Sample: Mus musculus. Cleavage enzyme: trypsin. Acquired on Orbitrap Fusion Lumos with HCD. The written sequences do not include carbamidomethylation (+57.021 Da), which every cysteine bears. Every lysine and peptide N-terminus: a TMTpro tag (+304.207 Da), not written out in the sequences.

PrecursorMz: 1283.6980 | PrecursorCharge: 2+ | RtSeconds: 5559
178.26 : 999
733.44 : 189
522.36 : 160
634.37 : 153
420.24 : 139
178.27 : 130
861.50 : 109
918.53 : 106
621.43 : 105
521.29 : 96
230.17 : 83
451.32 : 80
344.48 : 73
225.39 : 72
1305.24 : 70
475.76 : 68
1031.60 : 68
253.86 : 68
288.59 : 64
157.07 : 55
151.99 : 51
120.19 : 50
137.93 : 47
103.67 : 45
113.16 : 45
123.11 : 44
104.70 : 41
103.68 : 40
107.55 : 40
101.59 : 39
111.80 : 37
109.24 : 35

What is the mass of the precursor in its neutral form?
Take the m/z, subtract 1.00728, multiply what remains by 2, and you get 2565.381 Da.

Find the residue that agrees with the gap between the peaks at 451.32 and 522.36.
The interval measures 71.04 and matches alanine (A), residue mass 71.04.

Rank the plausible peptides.
DTLVQGLNEAGDDLEAVAK
Conf.: 0.99

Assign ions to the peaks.
  451.32 y1+
  522.36 y2+
  621.43 y3+
  420.24 b1+
  521.29 b2+
  634.37 b3+
  733.44 b4+
  861.50 b5+
  918.53 b6+
  1031.60 b7+

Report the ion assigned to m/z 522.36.
At m/z 522.36 the ion is y2+, which denotes the last 2 residues (AK), charge 1+.